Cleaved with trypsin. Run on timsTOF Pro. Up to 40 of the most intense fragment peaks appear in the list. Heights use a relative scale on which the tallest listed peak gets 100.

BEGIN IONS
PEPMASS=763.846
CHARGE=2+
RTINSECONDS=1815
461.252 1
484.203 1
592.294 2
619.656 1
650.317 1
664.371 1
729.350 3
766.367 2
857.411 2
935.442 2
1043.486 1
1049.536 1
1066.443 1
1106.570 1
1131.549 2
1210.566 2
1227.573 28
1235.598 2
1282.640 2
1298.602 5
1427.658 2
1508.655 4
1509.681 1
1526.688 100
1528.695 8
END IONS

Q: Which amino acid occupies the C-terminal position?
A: Lysine, written K.

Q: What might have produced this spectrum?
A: [+42.0106]-GEAPSWQHMWGAK
Confidence: near certain, 99%

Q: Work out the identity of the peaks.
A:
| m/z | ion |
|---|---|
| 1526.688 | precursor |
| 1227.573 | y(10) |
| 1298.602 | y(11) |
| 729.350 | y(6) |
| 857.411 | y(7) |
| 1427.658 | y(12) |
| 592.294 | y(5) |
| 1043.486 | y(8) |
| 1066.443 | b(9) |
| 461.252 | y(4) |
| 484.203 | b(5) |